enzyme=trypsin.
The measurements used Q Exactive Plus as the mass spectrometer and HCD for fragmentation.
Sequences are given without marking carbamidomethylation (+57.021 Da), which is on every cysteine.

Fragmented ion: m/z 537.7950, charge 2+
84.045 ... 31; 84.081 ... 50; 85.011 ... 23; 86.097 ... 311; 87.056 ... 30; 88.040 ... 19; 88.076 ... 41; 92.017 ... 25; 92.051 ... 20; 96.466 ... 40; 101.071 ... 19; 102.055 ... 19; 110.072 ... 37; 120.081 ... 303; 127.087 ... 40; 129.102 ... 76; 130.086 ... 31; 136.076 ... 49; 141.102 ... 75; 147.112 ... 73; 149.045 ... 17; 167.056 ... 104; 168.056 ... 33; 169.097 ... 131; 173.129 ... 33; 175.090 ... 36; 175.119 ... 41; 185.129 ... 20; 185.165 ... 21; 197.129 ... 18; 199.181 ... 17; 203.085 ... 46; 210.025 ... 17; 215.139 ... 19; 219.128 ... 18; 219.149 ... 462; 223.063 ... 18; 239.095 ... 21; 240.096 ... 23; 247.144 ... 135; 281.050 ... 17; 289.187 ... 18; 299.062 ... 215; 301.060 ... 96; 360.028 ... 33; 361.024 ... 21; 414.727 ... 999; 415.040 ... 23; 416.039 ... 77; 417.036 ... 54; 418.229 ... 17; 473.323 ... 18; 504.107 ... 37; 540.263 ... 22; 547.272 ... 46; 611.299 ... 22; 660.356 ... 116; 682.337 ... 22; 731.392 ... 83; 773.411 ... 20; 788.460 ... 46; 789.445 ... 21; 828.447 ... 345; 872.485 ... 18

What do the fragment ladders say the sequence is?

The precursor ion (m/z 537.7950, charge 2+) has a neutral mass of 1073.575 Da.

y-ion ladder, read starting at the C-terminus, from H2O plus a proton (19.018):
y1 147.112: +128.094 = K
y3 289.187: +142.075 = tentatively A + A
y4 418.229: +129.042 = E
y5 547.272: +129.043 = E
y6 660.356: +113.084 = L/I
y7 731.392: +71.036 = A
y8 828.447: +97.055 = P
Mass difference, last y ion to MH+: 246.14 = a gap (could be F + V, in either order)

That gives <246.14>PALEE<142.075>K; these steps do not settle the rest. Each L may be isoleucine.

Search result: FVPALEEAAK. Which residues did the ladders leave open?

- FV: calculated 246.137, observed 246.14
- AA: calculated 142.074, observed 142.075
Peptide mass: 1073.576 Da (calculated).

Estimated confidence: secure, 99%
Marked peaks: immonium E-H2O at 84.05; immonium K-NH3 at 84.08; immonium L/I at 86.10; immonium E at 102.06; immonium F at 120.08; y1-H2O at 129.10; y1-NH3 at 130.09; internal-PA-CO at 141.10; y1 at 147.11; internal-PA at 169.10; internal-AL at 185.13; internal-VP at 197.13; a2 at 219.15; b2 at 247.14; y3 at 289.19; y8²⁺ at 414.73; y4 at 418.23; internal-PALEE at 540.26; y5 at 547.27; internal-PALEEA at 611.30; y6 at 660.36; y7 at 731.39; y8 at 828.45